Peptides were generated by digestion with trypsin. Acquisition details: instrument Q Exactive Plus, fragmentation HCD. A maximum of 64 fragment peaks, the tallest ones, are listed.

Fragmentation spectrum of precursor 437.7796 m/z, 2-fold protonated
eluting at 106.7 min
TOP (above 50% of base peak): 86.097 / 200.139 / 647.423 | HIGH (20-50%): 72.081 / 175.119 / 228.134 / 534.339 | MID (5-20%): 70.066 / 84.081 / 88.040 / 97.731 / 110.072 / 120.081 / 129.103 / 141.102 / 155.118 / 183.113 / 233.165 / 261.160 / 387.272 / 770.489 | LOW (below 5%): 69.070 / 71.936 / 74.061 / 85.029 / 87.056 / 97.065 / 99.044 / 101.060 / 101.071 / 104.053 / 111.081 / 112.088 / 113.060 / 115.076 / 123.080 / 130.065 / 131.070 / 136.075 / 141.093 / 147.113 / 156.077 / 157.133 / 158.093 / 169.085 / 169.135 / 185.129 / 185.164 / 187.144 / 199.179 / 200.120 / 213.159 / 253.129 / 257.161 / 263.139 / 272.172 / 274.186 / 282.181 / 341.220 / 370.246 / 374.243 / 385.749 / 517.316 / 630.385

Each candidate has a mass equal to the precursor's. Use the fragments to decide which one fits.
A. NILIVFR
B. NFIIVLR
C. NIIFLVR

Best fit: C
Ion types: b and y; matched: 5 for A, 2 for B and 7 for C.

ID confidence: very high, 98%
Peak assignments: 175.119: y1; 274.186: y2; 387.272: y3; 534.339: y4; 647.423: y5; 228.134: b2; 341.220: b3; 158.093: y1-NH3; 257.161: y2-NH3; 370.246: y3-NH3; 517.316: y4-NH3; 87.056: a1; 200.139: a2; 185.164: internal LV-CO; 213.159: internal LV; 233.165: internal IF-CO; 261.160: internal IF; 374.243: internal IIF; 72.081: Imm-V; 86.097: Imm-L/I; 112.088: Imm-R-NH3; 120.081: Imm-F